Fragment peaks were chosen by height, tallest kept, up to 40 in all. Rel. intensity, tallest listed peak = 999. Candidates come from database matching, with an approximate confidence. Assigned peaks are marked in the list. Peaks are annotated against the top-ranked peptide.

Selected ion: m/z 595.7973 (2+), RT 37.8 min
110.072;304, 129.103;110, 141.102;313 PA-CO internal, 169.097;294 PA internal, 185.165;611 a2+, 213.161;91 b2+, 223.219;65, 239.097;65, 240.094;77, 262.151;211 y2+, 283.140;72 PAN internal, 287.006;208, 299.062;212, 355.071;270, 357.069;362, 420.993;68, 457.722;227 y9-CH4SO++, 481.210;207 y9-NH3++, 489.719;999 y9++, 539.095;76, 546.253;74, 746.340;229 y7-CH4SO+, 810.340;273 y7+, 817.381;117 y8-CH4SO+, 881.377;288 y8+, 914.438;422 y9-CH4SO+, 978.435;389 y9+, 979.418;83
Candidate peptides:
  VLPANSM(+15.99)AESR (99%)
PTMs: oxidation on M7 | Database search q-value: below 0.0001 | Precursor neutral mass: 1189.580 Da | Order taken from the database: V1-L2, N5-E9, S10-R11

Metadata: Species in the dataset: Homo sapiens and Mus musculus. Sample details: material: iPSC-derived cardiomyocytes; time: day 39 of differentiation; extract: mitochondria-enriched protein extract. For digestion, trypsin was used. Spectrometer: Q Exactive.